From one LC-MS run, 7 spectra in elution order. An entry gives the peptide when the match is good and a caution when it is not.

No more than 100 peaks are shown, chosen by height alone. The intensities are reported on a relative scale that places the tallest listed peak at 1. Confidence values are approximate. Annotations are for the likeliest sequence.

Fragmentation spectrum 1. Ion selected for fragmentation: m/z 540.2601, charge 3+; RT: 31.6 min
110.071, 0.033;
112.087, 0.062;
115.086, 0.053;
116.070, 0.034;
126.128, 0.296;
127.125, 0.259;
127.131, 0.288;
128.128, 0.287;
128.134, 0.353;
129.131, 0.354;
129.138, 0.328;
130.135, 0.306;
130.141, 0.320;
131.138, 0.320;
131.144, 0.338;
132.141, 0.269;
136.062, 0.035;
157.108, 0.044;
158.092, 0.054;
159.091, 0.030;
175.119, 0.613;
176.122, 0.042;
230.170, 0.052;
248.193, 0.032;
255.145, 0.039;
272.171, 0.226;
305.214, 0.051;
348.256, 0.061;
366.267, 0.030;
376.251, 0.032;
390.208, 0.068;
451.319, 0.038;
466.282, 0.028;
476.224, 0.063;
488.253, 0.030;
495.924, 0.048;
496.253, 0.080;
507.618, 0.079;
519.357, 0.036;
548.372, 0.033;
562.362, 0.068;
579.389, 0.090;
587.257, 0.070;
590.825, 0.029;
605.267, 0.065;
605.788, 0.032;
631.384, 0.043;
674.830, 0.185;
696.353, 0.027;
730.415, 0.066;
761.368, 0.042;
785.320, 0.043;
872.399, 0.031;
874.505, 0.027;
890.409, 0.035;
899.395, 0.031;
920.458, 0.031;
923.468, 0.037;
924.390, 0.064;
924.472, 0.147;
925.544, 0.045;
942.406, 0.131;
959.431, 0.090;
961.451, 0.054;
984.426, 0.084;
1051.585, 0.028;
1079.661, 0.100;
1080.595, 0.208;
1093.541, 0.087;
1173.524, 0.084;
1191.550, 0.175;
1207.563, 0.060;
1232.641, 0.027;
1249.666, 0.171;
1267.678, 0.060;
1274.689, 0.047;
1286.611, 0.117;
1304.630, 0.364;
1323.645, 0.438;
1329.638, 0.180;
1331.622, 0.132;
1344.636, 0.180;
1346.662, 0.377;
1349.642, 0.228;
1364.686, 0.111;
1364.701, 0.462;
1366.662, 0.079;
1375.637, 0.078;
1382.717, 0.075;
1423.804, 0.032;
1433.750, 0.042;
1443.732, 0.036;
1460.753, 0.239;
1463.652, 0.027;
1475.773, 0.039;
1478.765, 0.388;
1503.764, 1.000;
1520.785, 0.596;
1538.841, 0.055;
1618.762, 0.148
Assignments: {"175.12": "y1", "129.13": "reporter ion", "128.13": "reporter ion", "131.14": "reporter ion", "129.14": "reporter ion", "130.14": "reporter ion", "131.14": "reporter ion", "130.14": "reporter ion", "126.13": "reporter ion", "127.13": "reporter ion", "128.13": "reporter ion", "132.14": "reporter ion", "127.13": "reporter ion", "1618.76": "precursor", "959.43": "y7-H3PO4", "587.26": "y4-H2O", "562.36": "b2", "605.27": "y4", "476.22": "y3", "112.09": "imm R-NH3", "158.09": "y1-NH3", "305.21": "whole tag", "157.11": "y1-H2O", "631.38": "b3-H3PO4", "761.37": "y5", "176.12": "y1 13C", "890.41": "y6", "872.40": "y6-H2O", "159.09": "imm W"}
Call: (tmtpro)-TRS(ph)EREWDR (prob. 99%)
PTMs: a TMTpro tag on the N-terminus and phosphorylation on S3; Share of listed intensity explained: 38%; Protein match: Apoptotic chromatin condensation inducer in the nucleus (Acin1, Q9JIX8); Protein's organism: Mus musculus

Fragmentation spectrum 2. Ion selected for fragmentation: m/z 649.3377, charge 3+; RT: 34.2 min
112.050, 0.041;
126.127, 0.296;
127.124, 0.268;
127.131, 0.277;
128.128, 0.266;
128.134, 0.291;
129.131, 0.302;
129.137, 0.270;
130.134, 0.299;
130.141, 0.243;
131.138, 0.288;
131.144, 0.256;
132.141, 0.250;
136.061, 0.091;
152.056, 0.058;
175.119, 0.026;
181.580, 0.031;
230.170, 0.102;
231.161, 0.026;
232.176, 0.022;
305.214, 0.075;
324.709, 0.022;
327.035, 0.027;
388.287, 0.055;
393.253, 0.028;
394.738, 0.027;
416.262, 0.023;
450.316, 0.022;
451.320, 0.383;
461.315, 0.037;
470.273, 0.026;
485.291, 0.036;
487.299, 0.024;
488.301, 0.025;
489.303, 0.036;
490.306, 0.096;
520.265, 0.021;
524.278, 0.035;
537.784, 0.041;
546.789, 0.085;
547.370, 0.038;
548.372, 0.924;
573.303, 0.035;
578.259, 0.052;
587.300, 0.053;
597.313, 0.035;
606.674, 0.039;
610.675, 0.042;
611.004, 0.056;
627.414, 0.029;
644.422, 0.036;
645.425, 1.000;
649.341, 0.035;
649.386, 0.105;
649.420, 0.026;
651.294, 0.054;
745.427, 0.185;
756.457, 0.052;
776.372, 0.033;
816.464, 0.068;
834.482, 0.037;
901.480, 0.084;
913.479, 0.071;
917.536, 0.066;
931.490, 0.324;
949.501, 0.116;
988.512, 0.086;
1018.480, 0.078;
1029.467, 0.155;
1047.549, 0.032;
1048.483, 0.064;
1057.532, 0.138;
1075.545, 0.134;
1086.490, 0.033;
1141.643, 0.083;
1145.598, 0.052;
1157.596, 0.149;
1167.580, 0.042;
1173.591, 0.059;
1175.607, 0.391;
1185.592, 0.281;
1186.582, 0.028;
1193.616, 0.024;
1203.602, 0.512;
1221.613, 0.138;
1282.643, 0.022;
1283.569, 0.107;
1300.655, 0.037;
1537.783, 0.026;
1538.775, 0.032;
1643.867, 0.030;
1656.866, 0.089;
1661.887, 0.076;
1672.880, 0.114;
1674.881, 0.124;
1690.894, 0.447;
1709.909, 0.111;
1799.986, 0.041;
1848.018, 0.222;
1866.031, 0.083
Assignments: {"645.43": "y3", "548.37": "y2", "1203.60": "b9-H3PO4", "451.32": "y1", "931.49": "b6-H3PO4", "129.13": "reporter ion", "130.13": "reporter ion", "126.13": "reporter ion", "128.13": "reporter ion", "131.14": "reporter ion", "127.13": "reporter ion", "129.14": "reporter ion", "127.12": "reporter ion", "128.13": "reporter ion", "131.14": "reporter ion", "132.14": "reporter ion", "130.14": "reporter ion", "745.43": "b4-H3PO4", "1029.47": "b6", "1075.55": "b8-H3PO4", "1283.57": "b9-H2O", "988.51": "b7-H3PO4", "305.21": "whole tag", "816.46": "b5-H3PO4", "917.54": "y6", "651.29": "b9++", "756.46": "y4-NH3", "578.26": "b8-H2O++", "1300.66": "b10-H3PO4", "461.32": "b1", "649.34": "precursor+++", "1086.49": "b7", "627.41": "y3-H2O", "231.16": "b1++"}
Call: (tmtpro)-RQSS(ph)ADGSQPPK(tmtpro) (prob. 65%); or (tmtpro)-RQS(ph)SADGSQPPK(tmtpro) (prob. 30%)
Protein match: Retinoblastoma-binding protein 5 (Rbbp5, Q8BX09); Protein's organism: Mus musculus

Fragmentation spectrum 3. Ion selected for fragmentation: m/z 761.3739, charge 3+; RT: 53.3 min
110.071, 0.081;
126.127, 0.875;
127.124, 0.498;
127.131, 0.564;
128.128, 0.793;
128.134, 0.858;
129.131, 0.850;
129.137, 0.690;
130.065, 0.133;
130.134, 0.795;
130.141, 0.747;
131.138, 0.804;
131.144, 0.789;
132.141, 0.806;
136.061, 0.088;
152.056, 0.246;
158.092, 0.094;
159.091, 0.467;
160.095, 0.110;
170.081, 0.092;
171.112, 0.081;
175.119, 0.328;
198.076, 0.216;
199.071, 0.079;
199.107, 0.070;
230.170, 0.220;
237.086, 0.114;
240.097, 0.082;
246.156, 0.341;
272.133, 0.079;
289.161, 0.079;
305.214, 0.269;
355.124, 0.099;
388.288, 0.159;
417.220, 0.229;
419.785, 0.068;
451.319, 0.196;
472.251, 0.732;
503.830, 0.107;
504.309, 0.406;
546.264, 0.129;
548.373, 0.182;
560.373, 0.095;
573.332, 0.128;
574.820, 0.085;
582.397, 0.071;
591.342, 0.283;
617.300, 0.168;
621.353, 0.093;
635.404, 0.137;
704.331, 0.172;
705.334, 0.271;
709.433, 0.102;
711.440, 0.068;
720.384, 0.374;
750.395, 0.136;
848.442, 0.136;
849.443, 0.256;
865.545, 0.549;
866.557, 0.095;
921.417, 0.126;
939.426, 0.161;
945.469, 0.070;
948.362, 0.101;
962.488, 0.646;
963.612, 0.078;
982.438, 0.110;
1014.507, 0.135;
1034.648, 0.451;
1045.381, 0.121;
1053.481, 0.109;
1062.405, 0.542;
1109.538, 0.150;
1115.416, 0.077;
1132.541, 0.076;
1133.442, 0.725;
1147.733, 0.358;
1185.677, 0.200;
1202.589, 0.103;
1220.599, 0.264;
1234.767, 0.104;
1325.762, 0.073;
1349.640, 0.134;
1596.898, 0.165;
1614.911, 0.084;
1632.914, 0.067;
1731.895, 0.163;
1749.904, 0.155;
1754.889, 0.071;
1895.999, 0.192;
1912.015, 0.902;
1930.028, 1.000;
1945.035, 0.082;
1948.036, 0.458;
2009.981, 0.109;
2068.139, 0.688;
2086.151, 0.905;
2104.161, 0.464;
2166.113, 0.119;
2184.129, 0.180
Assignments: {"126.13": "reporter ion", "128.13": "reporter ion", "129.13": "reporter ion", "132.14": "reporter ion", "131.14": "reporter ion", "130.13": "reporter ion", "128.13": "reporter ion", "131.14": "reporter ion", "130.14": "reporter ion", "472.25": "y4", "129.14": "reporter ion", "127.13": "reporter ion", "127.12": "reporter ion", "1034.65": "b4", "1147.73": "b5", "246.16": "y2", "175.12": "y1", "305.21": "whole tag", "1234.77": "b6", "158.09": "y1-NH3", "963.61": "b3"}
Call: (tmtpro)-K(tmtpro)EPAISS(ph)QNS(ph)PEAR (prob. 80%); or (tmtpro)-K(tmtpro)EPAIS(ph)SQNS(ph)PEAR (prob. 5%)
Protein match: Transcription elongation factor A protein 1 (Tcea1, P10711); Protein's organism: Mus musculus

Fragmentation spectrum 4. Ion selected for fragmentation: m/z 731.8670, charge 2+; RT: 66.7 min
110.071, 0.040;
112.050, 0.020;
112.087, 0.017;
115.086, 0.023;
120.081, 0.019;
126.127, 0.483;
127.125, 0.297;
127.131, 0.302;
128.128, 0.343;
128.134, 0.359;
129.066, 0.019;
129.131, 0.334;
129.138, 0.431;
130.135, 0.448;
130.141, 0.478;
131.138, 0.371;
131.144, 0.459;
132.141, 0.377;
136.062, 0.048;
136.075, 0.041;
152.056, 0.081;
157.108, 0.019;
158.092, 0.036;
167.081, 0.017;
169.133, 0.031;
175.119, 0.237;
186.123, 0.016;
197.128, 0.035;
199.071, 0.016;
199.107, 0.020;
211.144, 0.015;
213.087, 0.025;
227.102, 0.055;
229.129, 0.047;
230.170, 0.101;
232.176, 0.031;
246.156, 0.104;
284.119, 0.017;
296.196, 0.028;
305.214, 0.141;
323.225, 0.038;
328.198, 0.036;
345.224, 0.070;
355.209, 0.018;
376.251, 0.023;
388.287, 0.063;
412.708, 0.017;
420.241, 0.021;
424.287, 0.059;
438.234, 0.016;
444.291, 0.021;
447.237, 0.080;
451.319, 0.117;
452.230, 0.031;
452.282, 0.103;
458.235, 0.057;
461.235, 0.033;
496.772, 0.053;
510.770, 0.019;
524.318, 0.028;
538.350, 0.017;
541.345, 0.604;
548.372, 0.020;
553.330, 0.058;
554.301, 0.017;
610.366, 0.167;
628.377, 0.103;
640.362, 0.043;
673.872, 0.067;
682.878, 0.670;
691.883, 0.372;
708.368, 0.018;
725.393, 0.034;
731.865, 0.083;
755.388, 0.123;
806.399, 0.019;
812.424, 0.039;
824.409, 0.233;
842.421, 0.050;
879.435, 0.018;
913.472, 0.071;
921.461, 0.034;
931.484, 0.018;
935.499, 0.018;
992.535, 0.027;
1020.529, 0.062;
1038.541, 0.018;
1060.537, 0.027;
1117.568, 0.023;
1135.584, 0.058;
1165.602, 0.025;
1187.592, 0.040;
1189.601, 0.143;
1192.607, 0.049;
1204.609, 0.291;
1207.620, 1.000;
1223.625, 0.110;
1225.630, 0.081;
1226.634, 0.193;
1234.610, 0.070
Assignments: {"682.88": "precursor-H3PO4++", "541.35": "y5", "126.13": "reporter ion", "130.14": "reporter ion", "131.14": "reporter ion", "130.14": "reporter ion", "129.14": "reporter ion", "132.14": "reporter ion", "131.14": "reporter ion", "128.13": "reporter ion", "128.13": "reporter ion", "129.13": "reporter ion", "127.13": "reporter ion", "127.13": "reporter ion", "175.12": "y1", "824.41": "b5-H3PO4", "610.37": "y6-H3PO4", "305.21": "whole tag", "755.39": "b4", "246.16": "y2", "452.28": "b1", "731.87": "precursor++", "913.47": "y9-H3PO4", "345.22": "y3", "1020.53": "b7-H3PO4", "424.29": "a1", "553.33": "b2", "229.13": "y2-NH3", "640.36": "b3", "812.42": "y8-H3PO4", "158.09": "y1-NH3", "328.20": "y3-NH3", "725.39": "y7-H3PO4", "921.46": "b6-H3PO4", "524.32": "y5-NH3", "296.20": "int PVV", "444.29": "y4", "120.08": "imm F", "157.11": "y1-H2O", "112.09": "imm R-NH3"}
Call: (tmtpro)-FTSDS(ph)PVVAR (prob. 99%)
PTMs: a TMTpro tag on the N-terminus and phosphorylation on S5; Share of listed intensity explained: 66%; Protein match: Smoothelin (Smtn, Q921U8); Protein's organism: Mus musculus

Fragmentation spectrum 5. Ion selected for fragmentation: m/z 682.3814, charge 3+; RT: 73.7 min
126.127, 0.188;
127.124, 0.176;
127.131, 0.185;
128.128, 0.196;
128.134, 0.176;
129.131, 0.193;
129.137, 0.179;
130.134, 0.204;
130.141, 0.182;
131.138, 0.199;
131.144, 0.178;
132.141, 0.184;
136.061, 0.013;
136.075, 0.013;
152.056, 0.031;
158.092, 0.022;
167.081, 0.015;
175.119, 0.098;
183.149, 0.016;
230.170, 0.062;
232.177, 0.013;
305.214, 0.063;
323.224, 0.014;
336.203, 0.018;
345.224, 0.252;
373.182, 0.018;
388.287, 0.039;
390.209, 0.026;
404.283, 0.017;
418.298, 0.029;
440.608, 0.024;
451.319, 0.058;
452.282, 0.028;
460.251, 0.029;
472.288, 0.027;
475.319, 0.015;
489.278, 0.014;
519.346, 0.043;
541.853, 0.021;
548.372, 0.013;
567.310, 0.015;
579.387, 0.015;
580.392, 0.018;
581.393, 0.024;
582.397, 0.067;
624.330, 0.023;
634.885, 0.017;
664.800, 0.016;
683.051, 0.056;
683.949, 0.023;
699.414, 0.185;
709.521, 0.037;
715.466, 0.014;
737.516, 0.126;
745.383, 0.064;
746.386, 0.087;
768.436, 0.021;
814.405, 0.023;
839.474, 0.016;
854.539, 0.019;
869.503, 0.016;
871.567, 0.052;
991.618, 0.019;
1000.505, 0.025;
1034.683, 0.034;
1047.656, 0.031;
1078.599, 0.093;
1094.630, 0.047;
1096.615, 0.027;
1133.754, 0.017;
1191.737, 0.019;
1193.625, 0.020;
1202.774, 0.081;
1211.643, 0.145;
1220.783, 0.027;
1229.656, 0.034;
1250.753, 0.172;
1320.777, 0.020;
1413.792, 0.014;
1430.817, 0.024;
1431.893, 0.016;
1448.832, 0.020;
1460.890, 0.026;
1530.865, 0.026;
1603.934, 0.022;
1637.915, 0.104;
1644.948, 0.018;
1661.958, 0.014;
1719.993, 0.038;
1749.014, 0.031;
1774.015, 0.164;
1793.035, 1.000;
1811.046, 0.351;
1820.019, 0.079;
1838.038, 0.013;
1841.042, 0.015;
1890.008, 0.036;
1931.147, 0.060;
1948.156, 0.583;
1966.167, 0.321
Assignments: {"345.22": "y3", "130.13": "reporter ion", "131.14": "reporter ion", "128.13": "reporter ion", "129.13": "reporter ion", "126.13": "reporter ion", "127.13": "reporter ion", "132.14": "reporter ion", "130.14": "reporter ion", "129.14": "reporter ion", "131.14": "reporter ion", "128.13": "reporter ion", "127.12": "reporter ion", "737.52": "b1", "175.12": "y1", "1202.77": "b6-H3PO4", "745.38": "y7", "305.21": "whole tag", "709.52": "a1", "1034.68": "b4", "460.25": "y4", "1000.51": "y10-H3PO4", "814.41": "y8-H3PO4", "158.09": "y1-NH3", "1133.75": "b5"}
Call: (tmtpro)-K(tmtpro)PLSVS(ph)PSTDGLR (prob. 98%)
PTMs: a TMTpro tag on the N-terminus, a TMTpro tag on K1 and phosphorylation on S6; Share of listed intensity explained: 39%

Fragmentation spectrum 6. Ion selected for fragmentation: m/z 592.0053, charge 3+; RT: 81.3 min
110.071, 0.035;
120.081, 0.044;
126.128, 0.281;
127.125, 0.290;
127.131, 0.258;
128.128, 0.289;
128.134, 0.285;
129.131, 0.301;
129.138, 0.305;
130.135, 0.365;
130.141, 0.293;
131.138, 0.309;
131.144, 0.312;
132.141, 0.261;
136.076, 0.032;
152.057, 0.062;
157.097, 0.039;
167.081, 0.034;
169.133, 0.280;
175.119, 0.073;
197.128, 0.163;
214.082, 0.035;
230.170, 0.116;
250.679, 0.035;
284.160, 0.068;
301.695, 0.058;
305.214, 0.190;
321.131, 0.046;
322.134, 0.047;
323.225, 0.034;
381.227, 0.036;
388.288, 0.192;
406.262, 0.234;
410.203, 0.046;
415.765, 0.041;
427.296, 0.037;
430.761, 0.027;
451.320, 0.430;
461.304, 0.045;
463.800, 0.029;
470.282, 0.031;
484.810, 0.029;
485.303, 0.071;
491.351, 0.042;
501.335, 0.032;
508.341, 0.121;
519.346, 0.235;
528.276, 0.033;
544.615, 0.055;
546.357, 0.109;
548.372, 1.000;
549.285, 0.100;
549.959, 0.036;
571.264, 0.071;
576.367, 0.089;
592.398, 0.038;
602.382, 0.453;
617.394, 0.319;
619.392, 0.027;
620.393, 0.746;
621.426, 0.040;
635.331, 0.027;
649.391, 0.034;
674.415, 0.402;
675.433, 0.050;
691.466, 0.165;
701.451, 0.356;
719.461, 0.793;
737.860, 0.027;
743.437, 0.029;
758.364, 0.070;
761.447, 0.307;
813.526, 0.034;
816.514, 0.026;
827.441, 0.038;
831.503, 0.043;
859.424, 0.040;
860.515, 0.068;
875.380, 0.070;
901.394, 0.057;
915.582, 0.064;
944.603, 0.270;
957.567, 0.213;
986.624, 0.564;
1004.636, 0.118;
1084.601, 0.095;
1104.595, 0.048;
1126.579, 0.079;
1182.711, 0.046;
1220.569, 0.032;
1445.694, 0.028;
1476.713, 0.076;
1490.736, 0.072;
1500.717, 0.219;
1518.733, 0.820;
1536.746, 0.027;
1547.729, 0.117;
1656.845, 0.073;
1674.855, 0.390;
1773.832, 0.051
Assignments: {"548.37": "y2", "719.46": "b4", "620.39": "b3", "602.38": "b3-H2O", "451.32": "y1", "674.42": "y4-H3PO4", "130.14": "reporter ion", "701.45": "b4-H2O", "617.39": "y3-H3PO4", "131.14": "reporter ion", "131.14": "reporter ion", "761.45": "y5-H3PO4", "129.14": "reporter ion", "129.13": "reporter ion", "130.14": "reporter ion", "127.13": "reporter ion", "128.13": "reporter ion", "128.13": "reporter ion", "126.13": "reporter ion", "169.13": "int VP-CO", "132.14": "reporter ion", "127.13": "reporter ion", "519.35": "b2", "406.26": "b1", "957.57": "y7-H3PO4", "305.21": "whole tag", "691.47": "a4", "197.13": "int VP", "860.52": "y6-H3PO4", "284.16": "int PVS", "915.58": "b6", "491.35": "a2", "859.42": "y5", "381.23": "y5-H3PO4++", "528.28": "y7++", "501.34": "b2-H2O", "430.76": "y6-H3PO4++", "816.51": "b5"}
Call: (tmtpro)-TITVPVSGS(ph)PK(tmtpro) (prob. 99%)
PTMs: a TMTpro tag on the N-terminus, phosphorylation on S9 and a TMTpro tag on K11; Share of listed intensity explained: 65%; Protein match: BRCA2-interacting transcriptional repressor EMSY (Emsy, Q8BMB0); Protein's organism: Mus musculus

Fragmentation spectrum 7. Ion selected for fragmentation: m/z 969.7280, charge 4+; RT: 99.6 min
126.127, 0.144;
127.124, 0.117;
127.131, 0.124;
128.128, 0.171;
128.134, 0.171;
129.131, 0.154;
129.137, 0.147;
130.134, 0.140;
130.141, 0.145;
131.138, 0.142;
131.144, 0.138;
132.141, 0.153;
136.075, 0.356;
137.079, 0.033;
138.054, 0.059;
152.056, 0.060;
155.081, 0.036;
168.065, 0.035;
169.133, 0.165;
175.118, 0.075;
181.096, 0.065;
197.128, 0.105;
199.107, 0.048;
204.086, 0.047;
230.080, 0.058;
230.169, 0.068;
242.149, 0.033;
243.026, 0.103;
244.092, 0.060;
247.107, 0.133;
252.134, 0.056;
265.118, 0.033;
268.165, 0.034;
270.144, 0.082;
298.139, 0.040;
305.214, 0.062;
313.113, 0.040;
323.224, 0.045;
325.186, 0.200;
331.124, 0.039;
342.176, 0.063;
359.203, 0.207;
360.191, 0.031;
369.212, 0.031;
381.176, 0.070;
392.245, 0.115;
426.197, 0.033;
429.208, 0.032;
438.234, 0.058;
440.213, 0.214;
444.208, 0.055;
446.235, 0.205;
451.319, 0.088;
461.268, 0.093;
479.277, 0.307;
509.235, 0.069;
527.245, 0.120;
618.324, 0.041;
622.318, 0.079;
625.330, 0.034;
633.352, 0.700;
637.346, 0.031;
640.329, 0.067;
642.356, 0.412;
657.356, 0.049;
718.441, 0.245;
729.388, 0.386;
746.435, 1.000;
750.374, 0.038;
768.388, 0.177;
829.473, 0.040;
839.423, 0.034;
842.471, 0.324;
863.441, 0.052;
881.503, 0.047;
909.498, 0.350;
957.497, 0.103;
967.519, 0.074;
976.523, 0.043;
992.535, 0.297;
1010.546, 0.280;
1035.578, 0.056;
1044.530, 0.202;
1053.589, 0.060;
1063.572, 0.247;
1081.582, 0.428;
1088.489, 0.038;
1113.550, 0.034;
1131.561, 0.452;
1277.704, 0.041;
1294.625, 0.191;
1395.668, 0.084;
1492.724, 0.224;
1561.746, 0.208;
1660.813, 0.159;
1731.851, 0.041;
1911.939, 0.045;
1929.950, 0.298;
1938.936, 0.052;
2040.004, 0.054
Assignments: {"746.44": "b5", "633.35": "b4", "1131.56": "y11", "1081.58": "b8", "642.36": "y6", "729.39": "y7", "136.08": "imm Y", "909.50": "b6", "842.47": "y8", "479.28": "b2", "1929.95": "y19-H3PO4", "992.54": "b7-H2O", "1010.55": "b7", "1063.57": "b8-H2O", "718.44": "a5", "1492.72": "y14", "440.21": "int PVQD", "1561.75": "y15-H3PO4", "359.20": "y3", "446.24": "y4", "1044.53": "y10", "325.19": "int PVQ", "1294.63": "y12", "128.13": "reporter ion", "128.13": "reporter ion", "169.13": "int PV-CO", "1660.81": "y16-H3PO4", "129.13": "reporter ion", "132.14": "reporter ion", "129.14": "reporter ion", "130.14": "reporter ion", "126.13": "reporter ion", "131.14": "reporter ion", "130.13": "reporter ion", "131.14": "reporter ion", "247.11": "int YT-H2O", "127.13": "reporter ion", "527.25": "int PVQDS", "127.12": "reporter ion", "392.25": "b1", "197.13": "int PV", "957.50": "y9", "461.27": "b2-H2O", "1395.67": "y13", "270.14": "int TAP", "175.12": "y1", "640.33": "int PVQDSL", "181.10": "int PT-H2O", "342.18": "y3-NH3", "305.21": "whole tag", "244.09": "int QD", "1053.59": "a8", "252.13": "int TAP-H2O", "444.21": "int QDSL", "199.11": "int PT", "881.50": "a6", "1277.70": "b10", "1731.85": "y17-H3PO4", "313.11": "int QDS-H2O", "331.12": "int QDS", "155.08": "int PG", "1113.55": "y11-H2O", "268.17": "int PGL", "625.33": "y6-NH3", "265.12": "int YT", "137.08": "imm Y 13C", "242.15": "int LQ", "429.21": "y4-NH3", "369.21": "int TAPV"}
Call: (tmtpro)-SSPGLYTAPVQDSLQPTAVS(ph)PTYSSDISPVSPSR (prob. 99%)
PTMs: a TMTpro tag on the N-terminus and phosphorylation on S20; Share of listed intensity explained: 87%; Protein match: Synaptopodin (Synpo, Q8CC35); Protein's organism: Mus musculus

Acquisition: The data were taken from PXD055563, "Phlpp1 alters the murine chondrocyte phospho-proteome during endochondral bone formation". The sample was taken from Mus musculus. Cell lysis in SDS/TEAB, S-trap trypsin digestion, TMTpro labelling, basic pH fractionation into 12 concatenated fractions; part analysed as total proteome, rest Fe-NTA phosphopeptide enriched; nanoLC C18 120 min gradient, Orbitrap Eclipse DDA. Sample conditions: material: chondrocytes; extract: phosphopeptide enriched (Fe-NTA); fraction: 07. Protein digestion was performed with trypsin.